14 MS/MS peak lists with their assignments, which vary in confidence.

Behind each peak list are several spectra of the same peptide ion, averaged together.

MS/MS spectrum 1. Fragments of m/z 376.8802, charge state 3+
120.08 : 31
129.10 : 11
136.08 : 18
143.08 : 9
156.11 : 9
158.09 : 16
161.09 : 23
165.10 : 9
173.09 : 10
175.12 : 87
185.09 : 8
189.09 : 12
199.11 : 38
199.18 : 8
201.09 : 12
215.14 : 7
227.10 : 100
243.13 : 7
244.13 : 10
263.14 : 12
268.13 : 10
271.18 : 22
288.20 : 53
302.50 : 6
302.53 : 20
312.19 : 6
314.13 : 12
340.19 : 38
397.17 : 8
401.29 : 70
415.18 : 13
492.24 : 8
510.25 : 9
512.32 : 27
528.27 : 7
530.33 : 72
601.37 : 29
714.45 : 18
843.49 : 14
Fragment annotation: 227.10: PE internal | 175.12: y1 | 530.33: y4 | 401.29: y3 | 288.20: y2 | 199.11: PE-CO internal | 340.19: PEL internal | 601.37: y5 | 512.32: y4-H2O | 161.09: a2 | 271.18: y2-NH3 | 714.45: y6 | 158.09: y1-NH3 | 843.49: y7 | 415.18: b4 | 201.09: AE internal | 189.09: b2 | 314.13: SPE internal | 173.09: AE-CO internal | 268.13: b3-H2O | 510.25: b5-H2O | 185.09: SP internal | 397.17: b4-H2O | 215.14: EL-CO internal | 528.27: b5 | 243.13: EL internal
Match: TSPELAELLR (99%)
Mods: none | Share of listed intensity explained: 82%

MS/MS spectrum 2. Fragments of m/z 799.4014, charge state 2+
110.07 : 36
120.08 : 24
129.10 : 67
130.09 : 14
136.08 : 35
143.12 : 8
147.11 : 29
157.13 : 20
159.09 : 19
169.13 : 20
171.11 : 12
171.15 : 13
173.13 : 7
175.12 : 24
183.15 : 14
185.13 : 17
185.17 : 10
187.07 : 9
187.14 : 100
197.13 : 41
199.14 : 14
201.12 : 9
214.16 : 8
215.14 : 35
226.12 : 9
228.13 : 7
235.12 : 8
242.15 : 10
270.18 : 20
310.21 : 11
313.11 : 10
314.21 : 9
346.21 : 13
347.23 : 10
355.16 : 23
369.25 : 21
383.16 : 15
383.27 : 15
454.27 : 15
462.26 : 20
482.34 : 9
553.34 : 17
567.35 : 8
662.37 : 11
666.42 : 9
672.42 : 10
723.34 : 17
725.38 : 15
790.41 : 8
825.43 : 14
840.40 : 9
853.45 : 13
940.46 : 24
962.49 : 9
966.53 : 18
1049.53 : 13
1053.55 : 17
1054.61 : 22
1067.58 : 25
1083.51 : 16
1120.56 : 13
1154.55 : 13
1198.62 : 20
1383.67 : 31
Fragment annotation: 187.14: a2 | 129.10: y1-H2O | 197.13: b2-H2O | 215.14: b2 | 136.08: imm Y | 1383.67: y12 | 147.11: y1 | 940.46: y8 | 462.26: y4 | 1053.55: y9 | 130.09: y1-NH3 | 825.43: y7 | 662.37: y6 | 347.23: y3
Match: TIN[Deamidated]SQLDYSLN[Deamidated]SLK (99%)
Mods: deamidation on N3 and deamidation on N11 | Share of listed intensity explained: 39%

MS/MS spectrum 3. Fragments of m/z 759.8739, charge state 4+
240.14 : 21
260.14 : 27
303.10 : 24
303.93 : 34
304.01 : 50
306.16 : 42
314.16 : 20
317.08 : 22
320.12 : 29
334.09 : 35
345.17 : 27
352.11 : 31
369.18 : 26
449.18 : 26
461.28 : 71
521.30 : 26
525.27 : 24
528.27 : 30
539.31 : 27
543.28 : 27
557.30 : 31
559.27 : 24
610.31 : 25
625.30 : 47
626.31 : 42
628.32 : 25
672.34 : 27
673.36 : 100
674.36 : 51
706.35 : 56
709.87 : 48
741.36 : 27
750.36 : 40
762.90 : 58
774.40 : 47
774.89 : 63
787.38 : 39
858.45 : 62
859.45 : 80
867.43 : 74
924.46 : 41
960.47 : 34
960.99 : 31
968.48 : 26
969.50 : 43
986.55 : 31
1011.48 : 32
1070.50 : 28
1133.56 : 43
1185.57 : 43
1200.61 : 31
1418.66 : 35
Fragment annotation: 673.36: y5 | 867.43: y14(2+) | 461.28: y3 | 774.89: y13(2+)+i | 674.36: y5+i | 709.87: y12(2+) | 774.40: y13(2+) | 969.50: y8-NH3 | 787.38: b7 | 960.47: y15(2+) | 986.55: y8 | 672.34: b6 | 559.27: b5
Match: TEKEAIDAGTTWWEGDLFQGKPDWKK (90%)
Mods: none | Share of listed intensity explained: 33%

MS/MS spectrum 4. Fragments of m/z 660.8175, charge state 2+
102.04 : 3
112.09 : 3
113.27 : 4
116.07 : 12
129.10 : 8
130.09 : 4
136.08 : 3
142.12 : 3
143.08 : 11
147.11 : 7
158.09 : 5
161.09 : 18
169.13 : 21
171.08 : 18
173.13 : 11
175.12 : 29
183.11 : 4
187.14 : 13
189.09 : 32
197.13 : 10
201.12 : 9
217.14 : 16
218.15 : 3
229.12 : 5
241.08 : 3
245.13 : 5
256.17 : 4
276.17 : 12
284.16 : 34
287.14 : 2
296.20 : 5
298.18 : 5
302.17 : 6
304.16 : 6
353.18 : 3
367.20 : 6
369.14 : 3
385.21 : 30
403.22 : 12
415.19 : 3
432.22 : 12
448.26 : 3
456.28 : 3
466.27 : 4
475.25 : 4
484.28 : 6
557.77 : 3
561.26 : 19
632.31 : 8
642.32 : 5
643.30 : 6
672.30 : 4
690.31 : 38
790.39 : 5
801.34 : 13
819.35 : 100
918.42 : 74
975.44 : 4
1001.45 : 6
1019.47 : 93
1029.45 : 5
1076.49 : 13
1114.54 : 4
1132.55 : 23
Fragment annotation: 819.35: y6 | 1019.47: y8 | 918.42: y7 | 690.31: y5 | 284.16: b3-H2O | 189.09: b2 | 385.21: b4-H2O | 175.12: y1 | 1132.55: y9 | 561.26: y4 | 161.09: a2 | 171.08: b2-H2O | 801.34: y6-H2O | 432.22: y3 | 403.22: b4 | 173.13: TV-CO internal | 201.12: TV internal | 1001.45: y8-H2O | 302.17: b3 | 484.28: b5-H2O | 304.16: y2 | 158.09: y1-NH3 | 229.12: VE internal | 1114.54: y9-H2O | 183.11: TV-H2O internal | 672.30: y5-H2O | 415.19: y3-NH3 | 557.77: y9-H2O(2+) | 112.09: imm R-NH3 | 287.14: y2-NH3
Match: STLTVEEEQER (99%)
Mods: none | Share of listed intensity explained: 74%

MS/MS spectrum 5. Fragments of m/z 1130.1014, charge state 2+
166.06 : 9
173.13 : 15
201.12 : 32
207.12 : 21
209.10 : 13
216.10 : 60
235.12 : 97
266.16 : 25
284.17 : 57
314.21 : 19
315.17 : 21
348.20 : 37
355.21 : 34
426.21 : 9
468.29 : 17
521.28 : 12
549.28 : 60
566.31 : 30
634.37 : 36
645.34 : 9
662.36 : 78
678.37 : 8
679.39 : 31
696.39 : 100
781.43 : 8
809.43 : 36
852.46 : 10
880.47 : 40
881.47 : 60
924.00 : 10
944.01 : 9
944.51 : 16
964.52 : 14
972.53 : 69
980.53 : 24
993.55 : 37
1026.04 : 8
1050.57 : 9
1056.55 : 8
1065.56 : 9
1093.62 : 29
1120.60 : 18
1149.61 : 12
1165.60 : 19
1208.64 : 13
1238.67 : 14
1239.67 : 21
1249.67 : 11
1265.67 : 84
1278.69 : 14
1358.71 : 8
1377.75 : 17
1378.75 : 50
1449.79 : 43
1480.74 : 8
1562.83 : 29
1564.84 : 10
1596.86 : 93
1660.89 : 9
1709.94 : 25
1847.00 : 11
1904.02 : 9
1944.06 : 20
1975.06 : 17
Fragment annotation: 696.39: y6 | 235.12: PH internal | 1596.86: y15 | 1265.67: y12 | 972.53: y18(2+) | 284.17: y2 | 1449.79: y14 | 348.20: PHI internal | 355.21: y3 | 679.39: PHIFAI internal | 566.31: PHIFA internal | 1093.62: y10 | 266.16: y2-H2O | 1709.94: y16 | 980.53: y9 | 207.12: PH-CO internal | 1944.06: y18 | 468.29: y4 | 1208.64: y11 | 209.10: AH internal | 1847.00: y17 | 924.00: y17(2+) | 645.34: b6-H2O
Match: TN[Deamidated]VPHIFAIGDIVGQPMLAHK (99%)
Mods: deamidation on N2 | Share of listed intensity explained: 50%

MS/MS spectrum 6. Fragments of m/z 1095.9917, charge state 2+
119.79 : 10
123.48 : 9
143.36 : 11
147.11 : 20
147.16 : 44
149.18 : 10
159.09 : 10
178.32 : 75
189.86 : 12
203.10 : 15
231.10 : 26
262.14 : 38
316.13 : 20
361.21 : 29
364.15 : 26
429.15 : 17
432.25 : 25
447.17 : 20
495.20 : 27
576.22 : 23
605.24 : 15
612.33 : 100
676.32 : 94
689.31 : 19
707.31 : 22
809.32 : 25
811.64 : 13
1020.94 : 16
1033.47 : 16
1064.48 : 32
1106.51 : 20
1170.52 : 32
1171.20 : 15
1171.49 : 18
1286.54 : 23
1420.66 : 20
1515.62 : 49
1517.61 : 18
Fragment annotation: 612.33: y6-CH4SO | 676.32: y6 | 1515.62: b12 | 262.14: y2 | 1170.52: y10 | 361.21: y3 | 495.20: HNQD internal | 364.15: SEF internal | 231.10: b2 | 432.25: y4 | 576.22: b5-H2O | 707.31: b6 | 1420.66: y12-CH4SO | 147.11: y1 | 316.13: PM[Oxidation]A internal | 447.17: b4 | 1106.51: y10-CH4SO | 689.31: b6-H2O | 429.15: b4-H2O | 1033.47: y9 | 203.10: a2 | 159.09: imm W
Match: TESEFLWQHNQDPM[Oxidation]AVDK (99%)
Mods: oxidation on M14 | Share of listed intensity explained: 66%

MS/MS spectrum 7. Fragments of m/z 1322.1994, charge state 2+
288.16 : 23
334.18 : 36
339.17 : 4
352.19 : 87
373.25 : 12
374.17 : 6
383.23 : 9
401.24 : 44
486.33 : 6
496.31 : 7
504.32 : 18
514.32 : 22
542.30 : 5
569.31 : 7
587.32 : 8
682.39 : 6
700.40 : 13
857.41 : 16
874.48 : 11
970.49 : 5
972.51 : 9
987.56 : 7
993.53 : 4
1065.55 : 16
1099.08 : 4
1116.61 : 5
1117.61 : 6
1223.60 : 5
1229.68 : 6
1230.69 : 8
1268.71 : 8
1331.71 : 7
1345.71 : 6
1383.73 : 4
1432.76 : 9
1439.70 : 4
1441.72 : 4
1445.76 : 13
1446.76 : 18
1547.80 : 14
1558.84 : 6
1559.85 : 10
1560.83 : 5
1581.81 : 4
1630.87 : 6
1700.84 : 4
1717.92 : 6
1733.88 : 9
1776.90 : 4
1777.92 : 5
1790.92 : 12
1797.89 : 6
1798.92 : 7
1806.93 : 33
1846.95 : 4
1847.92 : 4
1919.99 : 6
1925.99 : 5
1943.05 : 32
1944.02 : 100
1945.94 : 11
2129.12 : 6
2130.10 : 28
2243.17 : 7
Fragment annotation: 1944.02: y17 | 401.24: b4 | 2130.10: y18 | 288.16: b3 | 514.32: b5 | 1446.76: y12 | 504.32: y4 | 1065.55: y18(2+) | 700.40: b6 | 373.25: a4 | 1559.85: y13 | 383.23: b4-H2O | 972.51: y17(2+) | 1230.69: y10 | 496.31: b5-H2O | 2243.17: y19 | 1345.71: y11 | 1717.92: y15 | 1630.87: y14 | 682.39: b6-H2O | 1117.61: y9 | 486.33: a5 | 1925.99: y17-H2O | 1560.83: y13+i | 1846.95: y16 | 1847.92: y16+i
Match: SSLIIWPESAITDLEIN[Deamidated]QQPFLK (98%)
Mods: deamidation on N17 | Share of listed intensity explained: 49%

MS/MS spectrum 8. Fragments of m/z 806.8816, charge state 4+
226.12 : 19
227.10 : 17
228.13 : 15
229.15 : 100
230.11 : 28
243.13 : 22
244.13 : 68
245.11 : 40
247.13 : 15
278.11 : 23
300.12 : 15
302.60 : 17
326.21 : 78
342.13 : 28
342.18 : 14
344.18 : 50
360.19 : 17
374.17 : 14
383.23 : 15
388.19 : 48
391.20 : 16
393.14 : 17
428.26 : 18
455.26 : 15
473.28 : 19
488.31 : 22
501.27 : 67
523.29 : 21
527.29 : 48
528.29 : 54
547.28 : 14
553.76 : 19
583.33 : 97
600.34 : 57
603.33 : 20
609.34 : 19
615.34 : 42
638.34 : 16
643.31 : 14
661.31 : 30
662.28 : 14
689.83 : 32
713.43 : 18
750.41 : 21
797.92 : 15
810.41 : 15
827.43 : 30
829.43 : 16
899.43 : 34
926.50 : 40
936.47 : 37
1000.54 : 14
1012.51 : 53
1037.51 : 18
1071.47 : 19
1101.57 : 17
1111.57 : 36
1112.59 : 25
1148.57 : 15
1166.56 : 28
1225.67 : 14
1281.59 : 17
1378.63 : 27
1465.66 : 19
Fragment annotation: 936.47: y8 | 689.83: y12(2+) | 661.31: b6-H2O | 342.13: PDE internal | 1166.56: y10 | 1378.63: y12 | 488.31: y4 | 750.41: y6 | 603.33: y5 | 1465.66: y13 | 1071.47: b9 | 1037.51: y9 | 1281.59: y11 | 360.19: b3-H2O | 393.14: YND internal | 1148.57: y10-H2O | 300.12: SPD internal
Match: TIYDSVYNDLIN[Deamidated]YLASPDETEGFDDLIK (85%) / TIYDSVYN[Deamidated]DLINYLASPDETEGFDDLIK (5%)
Mods: deamidation on N12 | Share of listed intensity explained: 21%

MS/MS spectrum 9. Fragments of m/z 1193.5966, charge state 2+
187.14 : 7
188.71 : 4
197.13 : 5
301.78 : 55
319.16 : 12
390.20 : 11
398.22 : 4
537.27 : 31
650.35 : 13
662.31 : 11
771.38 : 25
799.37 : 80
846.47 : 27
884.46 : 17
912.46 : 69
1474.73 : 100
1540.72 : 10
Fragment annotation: 1474.73: y14 | 799.37: b7 | 912.46: b8 | 537.27: y5 | 846.47: y8 | 771.38: a7 | 884.46: a8 | 650.35: y6 | 319.16: y3 | 390.20: y4 | 662.31: b6 | 1540.72: b14 | 187.14: a2 | 197.13: b2-H2O | 398.22: FHI internal
Match: TLADNFHIPATNMNPVIFAGDK (90%)
Mods: none | Share of listed intensity explained: 88%

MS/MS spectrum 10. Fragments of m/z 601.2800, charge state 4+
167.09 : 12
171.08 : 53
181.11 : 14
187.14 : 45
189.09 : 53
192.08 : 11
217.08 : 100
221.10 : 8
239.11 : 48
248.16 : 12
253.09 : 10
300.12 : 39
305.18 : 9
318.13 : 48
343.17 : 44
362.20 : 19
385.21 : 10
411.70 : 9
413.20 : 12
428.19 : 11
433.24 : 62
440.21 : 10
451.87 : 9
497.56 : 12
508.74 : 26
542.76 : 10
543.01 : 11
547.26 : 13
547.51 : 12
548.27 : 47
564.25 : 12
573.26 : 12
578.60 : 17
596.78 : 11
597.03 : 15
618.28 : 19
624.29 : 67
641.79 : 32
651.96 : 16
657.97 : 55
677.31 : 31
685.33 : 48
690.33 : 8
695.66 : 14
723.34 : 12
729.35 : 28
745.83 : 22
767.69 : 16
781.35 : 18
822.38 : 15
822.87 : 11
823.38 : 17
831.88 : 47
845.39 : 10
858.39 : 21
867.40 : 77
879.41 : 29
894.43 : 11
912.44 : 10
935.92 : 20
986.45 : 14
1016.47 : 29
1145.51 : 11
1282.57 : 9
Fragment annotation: 217.08: b2 | 867.40: y17(2+) | 624.29: y18(3+) | 433.24: y5 | 657.97: y19(3+) | 189.09: a2 | 685.33: y7 | 318.13: b3 | 239.11: TH internal | 548.27: y6 | 831.88: y16(2+) | 343.17: y7(2+) | 300.12: b3-H2O | 641.79: y12(2+) | 677.31: y13(2+) | 1016.47: y10 | 879.41: y9 | 729.35: y21(3+) | 508.74: y10(2+) | 745.83: y14(2+) | 858.39: y17-H2O(2+) | 935.92: y18(2+) | 362.20: y4 | 781.35: y15(2+) | 578.60: y17(3+) | 823.38: y16-H2O(2+)+i | 767.69: y22(3+) | 822.38: y8 | 597.03: p-NH3(4+) | 986.45: y19(2+) | 695.66: y20(3+) | 547.26: y21(4+) | 573.26: y11(2+) | 413.20: b4-H2O | 497.56: y14(3+) | 248.16: y2 | 564.25: y11-H2O(2+) | 547.51: y21(4+)+i | 894.43: b9-H2O | 596.78: p-H2O(4+) | 822.87: y16-H2O(2+) | 428.19: y12(3+) | 1145.51: y11 | 912.44: b9 | 253.09: HD internal | 440.21: y9(2+) | 1282.57: y12 | 411.70: y8(2+) | 305.18: y3 | 451.87: y13(3+) | 221.10: TH-H2O internal
Match: TDTLTHATAHAHEHGHHDAGGTK (99%)
Mods: none | Share of listed intensity explained: 85%

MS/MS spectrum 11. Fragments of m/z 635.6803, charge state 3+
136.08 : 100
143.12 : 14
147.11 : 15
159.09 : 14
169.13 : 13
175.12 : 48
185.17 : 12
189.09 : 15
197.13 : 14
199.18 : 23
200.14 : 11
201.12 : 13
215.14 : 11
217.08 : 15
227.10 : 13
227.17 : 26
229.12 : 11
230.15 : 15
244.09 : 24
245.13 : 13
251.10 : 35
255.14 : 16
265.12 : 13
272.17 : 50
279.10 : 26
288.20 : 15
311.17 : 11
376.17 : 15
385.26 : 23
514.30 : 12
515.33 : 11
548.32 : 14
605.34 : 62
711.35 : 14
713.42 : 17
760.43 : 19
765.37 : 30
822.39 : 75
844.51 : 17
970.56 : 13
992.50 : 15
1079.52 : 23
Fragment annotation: 136.08: imm Y | 822.39: y7 | 605.34: y5 | 272.17: y2 | 175.12: y1 | 765.37: y6 | 1079.52: y10 | 385.26: y3 | 713.42: b6 | 255.14: y2-NH3 | 230.15: b2 | 992.50: y9 | 548.32: y4 | 970.56: b9 | 201.12: IS internal
Match: TKLELQISGLGC[Carbamidomethyl]GYLPR (99%)
Mods: carbamidomethylation on C12 | Share of listed intensity explained: 54%

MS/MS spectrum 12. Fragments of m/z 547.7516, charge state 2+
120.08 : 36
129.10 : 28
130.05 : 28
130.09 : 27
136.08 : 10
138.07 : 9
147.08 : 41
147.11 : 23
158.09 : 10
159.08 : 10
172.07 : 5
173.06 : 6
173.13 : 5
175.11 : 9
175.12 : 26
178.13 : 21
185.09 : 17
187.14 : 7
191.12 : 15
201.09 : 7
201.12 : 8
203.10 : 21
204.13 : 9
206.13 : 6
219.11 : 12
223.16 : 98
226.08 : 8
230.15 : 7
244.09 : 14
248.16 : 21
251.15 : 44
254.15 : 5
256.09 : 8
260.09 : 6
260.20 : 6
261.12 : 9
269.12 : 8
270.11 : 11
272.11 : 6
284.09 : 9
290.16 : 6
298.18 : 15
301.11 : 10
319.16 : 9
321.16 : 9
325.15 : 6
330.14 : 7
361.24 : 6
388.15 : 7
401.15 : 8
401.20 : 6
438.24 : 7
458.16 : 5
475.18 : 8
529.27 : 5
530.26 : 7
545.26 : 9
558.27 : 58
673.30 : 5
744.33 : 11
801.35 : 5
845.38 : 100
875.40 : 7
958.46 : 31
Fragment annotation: 147.08: y1 | 130.05: y1-NH3 | 203.10: b2 | 185.09: b2-H2O | 298.18: b3-H2O | 244.09: y2-NH3 | 301.11: y3-NH3 | 261.12: y2 | 175.11: a2 | 475.18: y5-NH3 | 875.40: y9-NH3 | 388.15: y4-NH3
Match: TTISAESSGNQ (90%)
Mods: none | Share of listed intensity explained: 19%

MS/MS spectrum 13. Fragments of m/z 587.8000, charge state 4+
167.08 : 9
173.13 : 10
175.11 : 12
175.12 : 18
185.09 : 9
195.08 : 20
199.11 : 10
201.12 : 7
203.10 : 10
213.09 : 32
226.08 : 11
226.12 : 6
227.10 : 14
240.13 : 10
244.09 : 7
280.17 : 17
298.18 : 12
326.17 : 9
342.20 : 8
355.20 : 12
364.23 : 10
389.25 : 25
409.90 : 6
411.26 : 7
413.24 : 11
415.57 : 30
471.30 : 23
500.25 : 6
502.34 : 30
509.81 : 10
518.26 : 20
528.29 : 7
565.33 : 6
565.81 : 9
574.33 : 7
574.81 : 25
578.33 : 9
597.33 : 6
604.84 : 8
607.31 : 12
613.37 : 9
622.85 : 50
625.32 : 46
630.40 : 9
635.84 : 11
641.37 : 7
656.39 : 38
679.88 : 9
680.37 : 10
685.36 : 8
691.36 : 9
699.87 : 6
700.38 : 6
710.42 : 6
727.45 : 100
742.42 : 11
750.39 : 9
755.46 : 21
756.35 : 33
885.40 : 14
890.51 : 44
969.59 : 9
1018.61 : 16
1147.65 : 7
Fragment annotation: 213.09: b2-NH3 | 574.81: y11(2+) | 175.12: y1 | 742.42: y7 | 565.81: y11-H2O(2+) | 528.29: y5 | 641.37: y6
Match: TQSLFANAFGYPATHTIQAPGR (60%)

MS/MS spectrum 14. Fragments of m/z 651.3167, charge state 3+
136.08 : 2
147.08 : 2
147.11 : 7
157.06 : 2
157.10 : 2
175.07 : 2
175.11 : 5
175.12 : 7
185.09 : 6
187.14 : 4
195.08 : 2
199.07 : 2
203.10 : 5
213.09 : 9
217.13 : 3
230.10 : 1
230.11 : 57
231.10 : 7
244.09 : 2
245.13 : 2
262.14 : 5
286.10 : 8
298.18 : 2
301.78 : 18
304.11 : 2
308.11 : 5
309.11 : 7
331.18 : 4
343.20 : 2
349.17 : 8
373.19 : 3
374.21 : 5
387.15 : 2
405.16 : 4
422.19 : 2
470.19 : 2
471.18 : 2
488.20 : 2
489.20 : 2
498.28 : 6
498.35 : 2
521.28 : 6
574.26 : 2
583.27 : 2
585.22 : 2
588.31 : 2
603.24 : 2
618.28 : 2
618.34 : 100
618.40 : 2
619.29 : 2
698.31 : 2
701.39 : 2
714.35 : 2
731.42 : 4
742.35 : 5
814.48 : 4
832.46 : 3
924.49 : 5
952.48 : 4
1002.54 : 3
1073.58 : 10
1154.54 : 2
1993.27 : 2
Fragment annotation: 618.34: y5 | 286.10: b3-H2O | 175.12: y1 | 521.28: y4 | 374.21: y3 | 731.42: y6 | 405.16: b4 | 832.46: y7 | 373.19: PFQ internal | 147.08: a2 | 304.11: b3 | 157.06: b2-H2O | 488.20: b5-H2O | 387.15: b4-H2O | 175.07: b2 | 619.29: b6
Match: SSETTLNN[Deamidated]GTNTIPFQAR (75%) / SSETTLN[Deamidated]NGTNTIPFQAR (15%) / SSETTLNNGTN[Deamidated]TIPFQAR (10%)

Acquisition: Taxon: Escherichia coli. Precursor fragmentation: HCD.